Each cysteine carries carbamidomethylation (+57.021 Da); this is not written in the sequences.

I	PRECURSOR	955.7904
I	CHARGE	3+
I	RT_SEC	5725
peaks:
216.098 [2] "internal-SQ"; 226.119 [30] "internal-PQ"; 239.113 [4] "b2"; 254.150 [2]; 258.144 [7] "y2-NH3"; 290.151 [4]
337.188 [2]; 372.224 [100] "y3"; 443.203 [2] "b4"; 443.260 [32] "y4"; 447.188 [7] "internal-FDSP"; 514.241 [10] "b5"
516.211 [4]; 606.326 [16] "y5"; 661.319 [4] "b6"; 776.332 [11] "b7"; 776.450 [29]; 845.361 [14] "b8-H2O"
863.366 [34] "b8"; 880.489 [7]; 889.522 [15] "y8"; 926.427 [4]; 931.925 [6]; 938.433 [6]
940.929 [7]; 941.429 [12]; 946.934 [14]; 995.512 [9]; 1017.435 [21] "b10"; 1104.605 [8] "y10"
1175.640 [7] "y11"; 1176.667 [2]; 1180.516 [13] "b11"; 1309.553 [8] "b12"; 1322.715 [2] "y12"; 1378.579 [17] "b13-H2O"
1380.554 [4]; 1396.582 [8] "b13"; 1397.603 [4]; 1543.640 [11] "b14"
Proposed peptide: HTGFAFDSPGYESFFASQLGIYAPQK, 99%
Mods: none; Formula: C135H185N31O39; Monoisotopic mass: 2864.3446 Da; Precursor error: +1.7 ppm; Matched intensity: 77%; Precursor neutral mass: 2864.349 Da

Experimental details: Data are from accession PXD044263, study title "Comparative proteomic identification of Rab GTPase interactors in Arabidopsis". Species of origin: Arabidopsis thaliana. Sample details: strain: Col-0; material: roots; treatment: naphthyl acetic acid; dose: 5 µM; time: 3 days after treatment (17 days growth); medium: 0.3x Murashige and Skoog, 1% sucrose, liquid; extract: anti-GFP co-immunoprecipitation of crosslinked microsomes. The protein sample was treated with trypsin for digestion. The peptides were measured on Q Exactive.